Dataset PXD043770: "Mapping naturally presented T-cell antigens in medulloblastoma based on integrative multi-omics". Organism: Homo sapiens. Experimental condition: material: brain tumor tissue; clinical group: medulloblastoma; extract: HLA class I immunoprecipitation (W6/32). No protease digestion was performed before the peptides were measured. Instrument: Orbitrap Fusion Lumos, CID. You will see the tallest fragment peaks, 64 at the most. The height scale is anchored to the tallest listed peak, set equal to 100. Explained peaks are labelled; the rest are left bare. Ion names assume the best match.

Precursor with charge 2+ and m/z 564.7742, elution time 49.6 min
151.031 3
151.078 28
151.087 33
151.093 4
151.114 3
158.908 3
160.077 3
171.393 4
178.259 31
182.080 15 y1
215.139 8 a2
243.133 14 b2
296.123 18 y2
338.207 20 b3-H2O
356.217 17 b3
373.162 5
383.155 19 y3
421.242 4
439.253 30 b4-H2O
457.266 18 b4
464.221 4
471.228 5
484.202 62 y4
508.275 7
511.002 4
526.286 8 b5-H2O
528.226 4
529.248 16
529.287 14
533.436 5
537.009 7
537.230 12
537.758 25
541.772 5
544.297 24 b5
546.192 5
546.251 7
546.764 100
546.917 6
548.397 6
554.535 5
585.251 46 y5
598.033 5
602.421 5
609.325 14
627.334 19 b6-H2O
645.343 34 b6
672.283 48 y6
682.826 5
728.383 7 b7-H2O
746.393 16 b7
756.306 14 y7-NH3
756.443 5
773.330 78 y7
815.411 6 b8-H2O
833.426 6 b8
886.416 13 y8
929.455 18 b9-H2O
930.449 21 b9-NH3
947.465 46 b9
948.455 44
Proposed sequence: EIITSTTSNY
Probability: 0.99
Calculated mass: 1127.5346 Da | Bonds covered: 8 of 9 | Source protein: Pre-mRNA-processing-splicing factor 8 (PRPF8, Q6P2Q9) | Residues: 2053-2062 | Organism: Homo sapiens | Measured neutral mass: 1127.534 Da | Stretches of unproven order: E1-I2